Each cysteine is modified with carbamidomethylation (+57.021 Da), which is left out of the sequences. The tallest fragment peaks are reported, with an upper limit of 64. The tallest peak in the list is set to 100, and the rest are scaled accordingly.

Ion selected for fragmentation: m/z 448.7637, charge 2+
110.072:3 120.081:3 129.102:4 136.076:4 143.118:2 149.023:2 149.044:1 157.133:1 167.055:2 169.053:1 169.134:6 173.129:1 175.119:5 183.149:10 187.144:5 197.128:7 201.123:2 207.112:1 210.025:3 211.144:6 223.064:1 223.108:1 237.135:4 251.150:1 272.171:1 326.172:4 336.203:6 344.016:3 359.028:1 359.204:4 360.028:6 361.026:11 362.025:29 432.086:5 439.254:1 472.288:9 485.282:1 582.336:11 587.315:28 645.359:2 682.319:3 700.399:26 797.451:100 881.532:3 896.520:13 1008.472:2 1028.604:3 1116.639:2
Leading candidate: VPLDLSPR
Certainty: near certain
PTMs: none; Formula: C40H69N11O12; Share of listed intensity explained: 63%; Bond coverage: 7 of 7; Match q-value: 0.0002; Neutral mass: 895.513 Da; Residues the ladder does not order: none
Fragment assignments: y7 797.45, y5 587.32, y6 700.40, precursor 896.52, PL-CO internal 183.15, y4 472.29, b2 197.13, PL internal 211.14, a2 169.13, y1 175.12, y3 359.20, PLD internal 326.17, LS internal 201.12, LS-CO internal 173.13, y2 272.17, PLDL internal 439.25

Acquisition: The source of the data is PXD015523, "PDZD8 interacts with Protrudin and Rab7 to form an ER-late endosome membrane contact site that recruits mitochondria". The sample derives from Homo sapiens. Conditions of this sample: strain: HCT116; material: cells; treatment: DSP crosslinking; extract: immunoprecipitation, on-bead tryptic digest. Digestion of the proteins employed trypsin. Data acquired on Q Exactive Plus. Where isotope peaks gave a fragment's charge, it was converted to its singly charged m/z.